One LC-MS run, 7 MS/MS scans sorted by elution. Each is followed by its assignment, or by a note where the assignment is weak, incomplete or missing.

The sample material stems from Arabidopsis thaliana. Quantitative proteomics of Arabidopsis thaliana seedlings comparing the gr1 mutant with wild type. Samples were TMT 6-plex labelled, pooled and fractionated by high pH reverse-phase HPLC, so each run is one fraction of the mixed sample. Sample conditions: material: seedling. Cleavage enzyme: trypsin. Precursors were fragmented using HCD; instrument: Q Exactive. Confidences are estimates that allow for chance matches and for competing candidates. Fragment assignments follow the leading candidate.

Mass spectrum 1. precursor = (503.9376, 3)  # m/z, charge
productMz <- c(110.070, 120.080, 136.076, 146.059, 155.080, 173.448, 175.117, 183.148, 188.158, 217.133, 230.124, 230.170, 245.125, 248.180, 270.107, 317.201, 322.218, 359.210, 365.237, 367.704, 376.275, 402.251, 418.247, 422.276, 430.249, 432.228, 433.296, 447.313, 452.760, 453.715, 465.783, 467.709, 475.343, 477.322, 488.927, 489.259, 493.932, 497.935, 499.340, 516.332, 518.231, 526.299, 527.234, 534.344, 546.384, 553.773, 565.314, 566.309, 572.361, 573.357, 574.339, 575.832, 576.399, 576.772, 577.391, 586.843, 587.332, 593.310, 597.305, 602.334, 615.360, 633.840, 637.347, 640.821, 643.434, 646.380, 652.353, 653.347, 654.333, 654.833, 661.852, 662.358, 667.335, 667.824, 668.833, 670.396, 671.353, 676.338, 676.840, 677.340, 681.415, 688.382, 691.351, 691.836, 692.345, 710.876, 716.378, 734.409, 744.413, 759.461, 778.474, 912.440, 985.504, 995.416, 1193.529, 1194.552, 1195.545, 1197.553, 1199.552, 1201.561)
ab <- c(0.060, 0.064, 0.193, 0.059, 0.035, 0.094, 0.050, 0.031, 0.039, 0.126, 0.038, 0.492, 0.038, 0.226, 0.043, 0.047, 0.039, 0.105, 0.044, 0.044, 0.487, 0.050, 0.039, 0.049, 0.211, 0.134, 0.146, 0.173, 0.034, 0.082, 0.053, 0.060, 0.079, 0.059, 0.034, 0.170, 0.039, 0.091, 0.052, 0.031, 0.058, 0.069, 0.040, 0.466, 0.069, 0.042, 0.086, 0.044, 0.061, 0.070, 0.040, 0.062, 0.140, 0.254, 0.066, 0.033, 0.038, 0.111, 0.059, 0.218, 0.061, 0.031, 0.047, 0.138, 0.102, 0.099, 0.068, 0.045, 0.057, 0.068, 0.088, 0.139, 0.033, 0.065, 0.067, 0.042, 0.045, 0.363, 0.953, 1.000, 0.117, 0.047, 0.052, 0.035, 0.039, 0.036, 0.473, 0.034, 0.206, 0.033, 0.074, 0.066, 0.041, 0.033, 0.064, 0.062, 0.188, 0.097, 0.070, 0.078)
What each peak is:
| m/z | ion |
|---|---|
| 376.28 | y1 |
| 475.34 | y2 |
| 576.40 | y3 |
| 597.31 | y8++ |
| 317.20 | b1 |
| 418.25 | b2 |
| 565.31 | b3 |
| 652.35 | b4 |
| 497.94 | precursor-H2O+++ |
| 120.08 | imm. F |
| 230.17 | whole tag |
Suggested sequence: [+229.1629]-STFSMETVK[+229.1629] plus a sodium ion in place of a proton (+21.982 Da), site not determined (confidence 40%)
Precursor neutral mass: 1508.791 Da

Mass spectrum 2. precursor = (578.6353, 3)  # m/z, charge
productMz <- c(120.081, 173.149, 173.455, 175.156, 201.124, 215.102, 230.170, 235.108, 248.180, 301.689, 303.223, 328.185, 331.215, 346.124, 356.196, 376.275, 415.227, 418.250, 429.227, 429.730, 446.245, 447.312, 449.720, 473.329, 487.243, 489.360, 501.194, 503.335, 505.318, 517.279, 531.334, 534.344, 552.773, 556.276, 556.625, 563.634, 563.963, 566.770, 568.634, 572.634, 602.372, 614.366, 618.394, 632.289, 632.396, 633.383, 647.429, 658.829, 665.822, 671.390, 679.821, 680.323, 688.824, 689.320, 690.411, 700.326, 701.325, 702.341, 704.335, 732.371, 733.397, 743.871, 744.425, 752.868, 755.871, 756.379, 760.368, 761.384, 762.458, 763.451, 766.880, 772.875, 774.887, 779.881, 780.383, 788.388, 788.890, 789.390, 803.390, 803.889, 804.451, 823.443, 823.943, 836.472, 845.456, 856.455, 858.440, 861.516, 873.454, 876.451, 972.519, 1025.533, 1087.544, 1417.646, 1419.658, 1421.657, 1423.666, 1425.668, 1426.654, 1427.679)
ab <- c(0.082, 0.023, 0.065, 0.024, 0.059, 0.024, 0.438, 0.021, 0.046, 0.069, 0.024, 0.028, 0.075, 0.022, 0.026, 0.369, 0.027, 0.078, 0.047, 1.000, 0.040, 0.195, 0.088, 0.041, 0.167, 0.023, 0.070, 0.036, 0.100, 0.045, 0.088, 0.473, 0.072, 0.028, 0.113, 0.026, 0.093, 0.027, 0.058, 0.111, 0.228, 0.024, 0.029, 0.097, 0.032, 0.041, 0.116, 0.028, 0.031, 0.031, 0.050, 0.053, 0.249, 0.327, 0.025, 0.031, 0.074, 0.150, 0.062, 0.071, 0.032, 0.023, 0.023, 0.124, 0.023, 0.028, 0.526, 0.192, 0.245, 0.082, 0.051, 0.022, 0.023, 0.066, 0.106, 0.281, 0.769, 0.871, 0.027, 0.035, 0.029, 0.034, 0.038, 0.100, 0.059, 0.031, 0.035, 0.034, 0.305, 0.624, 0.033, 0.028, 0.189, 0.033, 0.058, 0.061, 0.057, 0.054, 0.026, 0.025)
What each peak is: no ion series assigned
Suggested sequence: unknown
Precursor neutral mass: 1732.884 Da

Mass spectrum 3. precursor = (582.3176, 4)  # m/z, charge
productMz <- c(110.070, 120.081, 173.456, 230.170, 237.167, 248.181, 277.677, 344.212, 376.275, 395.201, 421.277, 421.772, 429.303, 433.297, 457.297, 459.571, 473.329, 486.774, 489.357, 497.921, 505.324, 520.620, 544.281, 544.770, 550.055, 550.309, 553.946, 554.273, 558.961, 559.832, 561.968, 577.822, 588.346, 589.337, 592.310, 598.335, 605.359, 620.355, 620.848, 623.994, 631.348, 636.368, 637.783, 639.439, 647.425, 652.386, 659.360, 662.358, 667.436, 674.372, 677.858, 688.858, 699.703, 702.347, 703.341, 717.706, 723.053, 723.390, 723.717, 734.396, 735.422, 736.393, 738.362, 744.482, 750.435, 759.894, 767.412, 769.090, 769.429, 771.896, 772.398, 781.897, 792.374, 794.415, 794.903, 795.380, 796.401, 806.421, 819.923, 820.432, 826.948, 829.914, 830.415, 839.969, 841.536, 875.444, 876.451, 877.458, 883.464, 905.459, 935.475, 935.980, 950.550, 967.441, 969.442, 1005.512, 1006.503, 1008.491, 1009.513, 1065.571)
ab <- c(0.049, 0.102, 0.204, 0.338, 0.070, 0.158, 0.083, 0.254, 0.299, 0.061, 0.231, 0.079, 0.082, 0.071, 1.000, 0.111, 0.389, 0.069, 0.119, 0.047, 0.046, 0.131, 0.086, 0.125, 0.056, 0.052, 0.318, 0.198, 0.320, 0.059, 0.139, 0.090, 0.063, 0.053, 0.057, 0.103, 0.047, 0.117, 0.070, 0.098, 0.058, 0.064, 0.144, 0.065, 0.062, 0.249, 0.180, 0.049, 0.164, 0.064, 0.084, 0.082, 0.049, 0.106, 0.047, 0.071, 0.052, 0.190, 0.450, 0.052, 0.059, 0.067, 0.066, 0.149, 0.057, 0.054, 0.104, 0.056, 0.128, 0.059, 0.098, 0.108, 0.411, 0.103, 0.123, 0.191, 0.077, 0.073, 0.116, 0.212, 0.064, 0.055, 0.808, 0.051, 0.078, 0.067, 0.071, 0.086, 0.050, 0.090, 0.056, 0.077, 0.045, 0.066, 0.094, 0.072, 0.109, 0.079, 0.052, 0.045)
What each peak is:
| m/z | ion |
|---|---|
| 505.32 | y2 |
| 652.39 | y3 |
| 395.20 | y4++ |
| 631.35 | y6++ |
| 688.86 | y7++ |
| 459.57 | y7+++ |
| 497.92 | y8+++ |
| 781.90 | y9++ |
| 830.42 | y10++ |
| 553.95 | y10+++ |
| 935.48 | y12++ |
| 623.99 | y12+++ |
| 344.21 | b1 |
| 457.30 | b2 |
| 667.44 | b4 |
| 950.55 | b7 |
| 1065.57 | b8 |
| 769.43 | b10++ |
| 429.30 | a2 |
| 639.44 | a4 |
| 577.82 | precursor-H2O++++ |
| 421.28 | LPIP internal |
| 659.36 | ADDK[+229.1629] internal |
| 703.34 | DDK[+229.1629]D internal |
| 120.08 | imm. F |
| 230.17 | whole tag |
| 935.98 | y12++ 13C |
Suggested sequence: [+229.1629]-NLPIPADDK[+229.1629]DDFK[+229.1629]E, carrying a sodium ion in place of a proton (+21.982 Da) at an undetermined site (confidence 90%)
Precursor neutral mass: 2325.241 Da

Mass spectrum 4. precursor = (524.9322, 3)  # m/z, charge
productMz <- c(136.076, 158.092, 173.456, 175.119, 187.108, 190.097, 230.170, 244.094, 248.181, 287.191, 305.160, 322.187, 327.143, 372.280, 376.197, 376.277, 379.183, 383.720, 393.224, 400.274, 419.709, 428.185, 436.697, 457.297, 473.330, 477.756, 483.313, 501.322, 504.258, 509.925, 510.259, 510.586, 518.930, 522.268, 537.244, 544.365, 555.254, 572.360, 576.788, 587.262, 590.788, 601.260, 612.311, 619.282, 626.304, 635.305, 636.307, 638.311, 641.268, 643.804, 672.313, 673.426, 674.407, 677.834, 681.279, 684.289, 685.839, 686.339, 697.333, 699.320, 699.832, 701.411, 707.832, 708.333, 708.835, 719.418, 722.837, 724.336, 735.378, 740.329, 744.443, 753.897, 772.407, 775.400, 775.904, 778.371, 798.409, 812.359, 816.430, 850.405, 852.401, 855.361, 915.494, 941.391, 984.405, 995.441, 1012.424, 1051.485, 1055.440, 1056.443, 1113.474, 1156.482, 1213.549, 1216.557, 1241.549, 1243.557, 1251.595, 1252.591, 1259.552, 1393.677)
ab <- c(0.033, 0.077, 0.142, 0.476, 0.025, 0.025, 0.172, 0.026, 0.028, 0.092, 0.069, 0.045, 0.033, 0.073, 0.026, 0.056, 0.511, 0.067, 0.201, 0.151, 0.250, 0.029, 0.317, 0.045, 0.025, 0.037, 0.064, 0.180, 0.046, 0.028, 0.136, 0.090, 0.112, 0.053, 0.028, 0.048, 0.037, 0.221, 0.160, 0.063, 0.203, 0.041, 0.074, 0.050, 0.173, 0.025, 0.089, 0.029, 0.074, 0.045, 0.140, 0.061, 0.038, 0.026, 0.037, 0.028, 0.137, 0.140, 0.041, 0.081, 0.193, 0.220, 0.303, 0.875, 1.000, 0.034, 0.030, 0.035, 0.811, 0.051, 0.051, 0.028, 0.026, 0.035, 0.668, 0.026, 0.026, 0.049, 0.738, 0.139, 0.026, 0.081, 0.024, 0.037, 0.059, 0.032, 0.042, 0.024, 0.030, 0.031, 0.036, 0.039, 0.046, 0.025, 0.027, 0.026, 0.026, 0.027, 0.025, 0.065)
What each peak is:
| m/z | ion |
|---|---|
| 175.12 | y1 |
| 322.19 | y2 |
| 393.22 | y3 |
| 379.18 | y6++ |
| 436.70 | y7++ |
| 587.26 | y10++ |
| 643.80 | y11++ |
| 287.19 | b1 |
| 400.27 | b2 |
| 501.32 | b3 |
| 572.36 | b4 |
| 816.43 | b6 |
| 915.49 | b7 |
| 1251.60 | b10 |
| 158.09 | y1-NH3 |
| 305.16 | y2-NH3 |
| 376.20 | y3-NH3 |
| 641.27 | y5-NH3 |
| 740.33 | y6-NH3 |
| 855.36 | y7-NH3 |
| 428.19 | y7-NH3++ |
| 984.41 | y8-NH3 |
| 1055.44 | y9-NH3 |
| 1156.48 | y10-NH3 |
| 483.31 | b3-H2O |
| 372.28 | a2 |
| 473.33 | a3 |
| 544.37 | a4 |
| 518.93 | precursor-H2O+++ |
| 230.17 | whole tag |
| 1056.44 | y9-NH3 13C |
| 1252.59 | b10 13C |
Suggested sequence: [+229.1629]-GLTAEDVNEAFR with a sodium ion in place of a proton (+21.982 Da); the site is not settled (confidence 90%)
Precursor neutral mass: 1571.775 Da

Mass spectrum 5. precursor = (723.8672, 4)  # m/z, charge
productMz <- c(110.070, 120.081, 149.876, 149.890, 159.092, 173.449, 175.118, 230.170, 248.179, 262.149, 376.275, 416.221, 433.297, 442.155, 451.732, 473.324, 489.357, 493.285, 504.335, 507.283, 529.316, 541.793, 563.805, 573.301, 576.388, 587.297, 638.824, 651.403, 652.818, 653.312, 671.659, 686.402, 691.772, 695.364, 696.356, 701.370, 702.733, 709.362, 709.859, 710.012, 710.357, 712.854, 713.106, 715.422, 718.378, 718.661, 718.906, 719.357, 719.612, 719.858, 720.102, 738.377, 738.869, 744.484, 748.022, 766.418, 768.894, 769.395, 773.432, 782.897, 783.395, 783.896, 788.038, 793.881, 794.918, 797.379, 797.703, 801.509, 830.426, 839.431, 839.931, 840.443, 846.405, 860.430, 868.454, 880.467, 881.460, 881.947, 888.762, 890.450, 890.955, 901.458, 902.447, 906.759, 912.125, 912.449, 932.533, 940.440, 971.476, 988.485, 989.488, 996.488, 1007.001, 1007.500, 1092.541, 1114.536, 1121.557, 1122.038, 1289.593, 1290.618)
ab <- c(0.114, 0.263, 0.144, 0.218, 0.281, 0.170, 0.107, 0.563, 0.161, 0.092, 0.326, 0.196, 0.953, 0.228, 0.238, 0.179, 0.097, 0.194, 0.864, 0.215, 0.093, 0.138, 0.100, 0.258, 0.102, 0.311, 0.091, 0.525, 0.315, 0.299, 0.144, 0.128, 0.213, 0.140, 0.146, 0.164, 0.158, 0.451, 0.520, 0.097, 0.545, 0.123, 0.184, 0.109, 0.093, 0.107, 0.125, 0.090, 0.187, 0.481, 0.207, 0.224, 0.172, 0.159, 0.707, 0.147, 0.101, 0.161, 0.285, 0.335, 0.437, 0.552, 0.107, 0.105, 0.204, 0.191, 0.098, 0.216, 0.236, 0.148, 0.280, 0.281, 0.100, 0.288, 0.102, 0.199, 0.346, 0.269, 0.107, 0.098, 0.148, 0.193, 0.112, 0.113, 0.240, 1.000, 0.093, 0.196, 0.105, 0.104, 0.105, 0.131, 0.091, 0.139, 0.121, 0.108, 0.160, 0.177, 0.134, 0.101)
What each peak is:
| m/z | ion |
|---|---|
| 376.28 | y1 |
| 433.30 | y2 |
| 504.34 | y3 |
| 651.40 | y4 |
| 766.42 | y5 |
| 880.47 | y6 |
| 1114.54 | y8 |
| 738.38 | y11++ |
| 794.92 | y12++ |
| 860.43 | y13++ |
| 940.44 | y14++ |
| 507.28 | b4++ |
| 587.30 | b5++ |
| 652.82 | b6++ |
| 709.36 | b7++ |
| 782.90 | b8++ |
| 839.43 | b9++ |
| 1007.00 | b12++ |
| 671.66 | b12+++ |
| 748.02 | b14+++ |
| 830.43 | b9-H2O++ |
| 881.46 | b10-NH3++ |
| 719.36 | precursor-H2O++++ |
| 719.61 | precursor-NH3++++ |
| 110.07 | imm. H |
| 120.08 | imm. F |
| 230.17 | whole tag |
| 709.86 | b7++ 13C |
| 710.36 | b7++ 13C2 |
| 719.86 | precursor-NH3++++ 13C |
| 720.10 | precursor-NH3++++ 13C2 |
| 783.40 | b8++ 13C |
| 783.90 | b8++ 13C2 |
| 839.93 | b9++ 13C |
| 1007.50 | b12++ 13C |
Suggested sequence: [+229.1629]-K[+229.1629]EC[+57.0215]HC[+57.0215]MLFLTPDNDFAGK[+229.1629] and a sodium ion in place of a proton (+21.982 Da), position not fixed by the fragments (confidence 90%)
Precursor neutral mass: 2891.440 Da

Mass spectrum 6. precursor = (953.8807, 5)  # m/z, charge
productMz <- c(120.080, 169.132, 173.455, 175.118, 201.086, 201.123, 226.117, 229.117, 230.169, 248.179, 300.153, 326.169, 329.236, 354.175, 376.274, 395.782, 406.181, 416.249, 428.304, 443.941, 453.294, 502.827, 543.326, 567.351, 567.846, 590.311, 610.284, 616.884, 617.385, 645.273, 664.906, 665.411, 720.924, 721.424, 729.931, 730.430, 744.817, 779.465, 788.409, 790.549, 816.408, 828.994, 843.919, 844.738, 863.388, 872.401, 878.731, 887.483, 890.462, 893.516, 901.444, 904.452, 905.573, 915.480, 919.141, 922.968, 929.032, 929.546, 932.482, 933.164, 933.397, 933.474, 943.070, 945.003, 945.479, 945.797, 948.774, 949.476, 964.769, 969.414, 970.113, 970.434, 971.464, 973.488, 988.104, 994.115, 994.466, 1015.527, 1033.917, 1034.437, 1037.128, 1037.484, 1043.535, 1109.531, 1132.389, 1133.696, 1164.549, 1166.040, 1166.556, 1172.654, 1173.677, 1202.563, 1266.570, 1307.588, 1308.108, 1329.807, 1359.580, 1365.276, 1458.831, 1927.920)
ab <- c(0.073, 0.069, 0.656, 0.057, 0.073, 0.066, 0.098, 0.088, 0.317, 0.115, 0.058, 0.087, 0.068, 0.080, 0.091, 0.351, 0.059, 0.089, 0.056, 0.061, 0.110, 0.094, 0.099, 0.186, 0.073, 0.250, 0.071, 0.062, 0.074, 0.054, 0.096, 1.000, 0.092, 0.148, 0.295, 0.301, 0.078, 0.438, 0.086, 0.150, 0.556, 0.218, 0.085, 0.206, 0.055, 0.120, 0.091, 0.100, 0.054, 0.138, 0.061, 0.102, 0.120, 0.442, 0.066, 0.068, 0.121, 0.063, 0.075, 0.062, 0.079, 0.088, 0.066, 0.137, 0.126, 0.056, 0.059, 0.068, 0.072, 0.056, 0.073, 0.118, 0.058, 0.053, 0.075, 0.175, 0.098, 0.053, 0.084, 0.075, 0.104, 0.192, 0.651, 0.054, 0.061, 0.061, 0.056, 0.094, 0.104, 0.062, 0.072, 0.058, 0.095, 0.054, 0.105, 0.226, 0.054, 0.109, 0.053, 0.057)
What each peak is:
| m/z | ion |
|---|---|
| 376.27 | y1 |
| 790.55 | y3 |
| 395.78 | y3++ |
| 905.57 | y4 |
| 453.29 | y4++ |
| 502.83 | y5++ |
| 1133.70 | y6 |
| 567.35 | y6++ |
| 616.88 | y7++ |
| 1329.81 | y8 |
| 665.41 | y8++ |
| 443.94 | y8+++ |
| 1458.83 | y9 |
| 729.93 | y9++ |
| 779.47 | y10++ |
| 828.99 | y11++ |
| 893.52 | y12++ |
| 929.03 | y13++ |
| 416.25 | b1 |
| 590.31 | b3 |
| 816.41 | b5 |
| 915.48 | b6 |
| 1043.54 | b7 |
| 1166.04 | b18++ |
| 970.11 | b23+++ |
| 720.92 | y9-H2O++ |
| 721.42 | y9-NH3++ |
| 1307.59 | b21-H2O++ |
| 1308.11 | b21-NH3++ |
| 788.41 | a5 |
| 887.48 | a6 |
| 201.09 | AE internal |
| 201.12 | EV-CO internal |
| 226.12 | QP internal |
| 229.12 | EV internal |
| 300.15 | AEV internal |
| 326.17 | PEV internal |
| 354.18 | QPQ internal |
| 120.08 | imm. F |
| 230.17 | whole tag |
| 617.39 | y7++ 13C |
| 730.43 | y9++ 13C |
Suggested sequence: [+229.1629]-WSSPEVQPQQQQMAHSHDAETFEAEVVEPVEVDGK[+229.1629]K[+229.1629] with an M+1 precursor (confidence 75%)
Precursor neutral mass: 4764.367 Da (M+1 peak)

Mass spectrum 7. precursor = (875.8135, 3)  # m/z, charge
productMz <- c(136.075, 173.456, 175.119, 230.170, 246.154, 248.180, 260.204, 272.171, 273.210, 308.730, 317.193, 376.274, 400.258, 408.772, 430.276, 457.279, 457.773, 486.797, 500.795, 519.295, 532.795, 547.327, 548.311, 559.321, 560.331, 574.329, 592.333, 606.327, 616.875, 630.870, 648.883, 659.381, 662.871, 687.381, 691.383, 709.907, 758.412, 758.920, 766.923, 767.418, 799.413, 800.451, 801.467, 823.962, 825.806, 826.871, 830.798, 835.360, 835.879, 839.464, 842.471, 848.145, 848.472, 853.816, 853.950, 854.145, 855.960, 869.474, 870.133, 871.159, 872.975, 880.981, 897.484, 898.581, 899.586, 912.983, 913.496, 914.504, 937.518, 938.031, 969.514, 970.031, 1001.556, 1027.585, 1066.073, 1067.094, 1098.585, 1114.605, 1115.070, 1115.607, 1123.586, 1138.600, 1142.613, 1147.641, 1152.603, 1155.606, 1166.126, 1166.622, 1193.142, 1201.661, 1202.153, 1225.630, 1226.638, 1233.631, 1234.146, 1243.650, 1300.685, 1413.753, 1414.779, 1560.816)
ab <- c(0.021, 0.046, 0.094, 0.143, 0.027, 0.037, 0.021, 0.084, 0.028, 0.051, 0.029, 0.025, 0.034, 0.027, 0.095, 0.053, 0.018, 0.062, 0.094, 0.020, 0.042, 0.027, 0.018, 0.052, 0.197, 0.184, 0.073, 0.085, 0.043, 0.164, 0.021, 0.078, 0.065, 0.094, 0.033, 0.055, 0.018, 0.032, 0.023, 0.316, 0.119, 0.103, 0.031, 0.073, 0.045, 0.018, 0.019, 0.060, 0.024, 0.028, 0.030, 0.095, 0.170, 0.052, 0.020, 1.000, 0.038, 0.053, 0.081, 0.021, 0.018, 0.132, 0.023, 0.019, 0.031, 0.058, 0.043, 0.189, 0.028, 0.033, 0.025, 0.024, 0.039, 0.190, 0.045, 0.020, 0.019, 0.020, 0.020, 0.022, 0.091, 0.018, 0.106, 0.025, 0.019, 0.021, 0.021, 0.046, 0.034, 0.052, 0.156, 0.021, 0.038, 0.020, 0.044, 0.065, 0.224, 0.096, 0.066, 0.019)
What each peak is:
| m/z | ion |
|---|---|
| 175.12 | y1 |
| 246.15 | y2 |
| 317.19 | y3 |
| 430.28 | y4 |
| 559.32 | y5 |
| 687.38 | y6 |
| 800.45 | y7 |
| 914.50 | y8 |
| 1027.59 | y9 |
| 1142.61 | y10 |
| 1243.65 | y11 |
| 1300.69 | y12 |
| 1413.75 | y13 |
| 1560.82 | y14 |
| 532.80 | b5++ |
| 606.33 | b6++ |
| 662.87 | b7++ |
| 691.38 | b8++ |
| 799.41 | b10++ |
| 855.96 | b11++ |
| 912.98 | b12++ |
| 969.51 | b13++ |
| 1225.63 | b18++ |
| 897.48 | y8-NH3 |
| 1226.64 | y11-NH3 |
| 1115.61 | y18-H2O++ |
| 1147.64 | b6-CH4SO |
| 854.15 | precursor-CH4SO+++ |
| 869.47 | precursor-H2O+++ |
| 230.17 | whole tag |
Suggested sequence: [+229.1629]-M[+15.9949]K[+229.1629]ENSFLGTDINLQELAAR with an M+1 precursor (confidence 99%)
Formula: C108[13C]8H192N28[15N]2O36S | Bond coverage: 14 of 18 | Precursor neutral mass: 2624.419 Da (M+1 peak)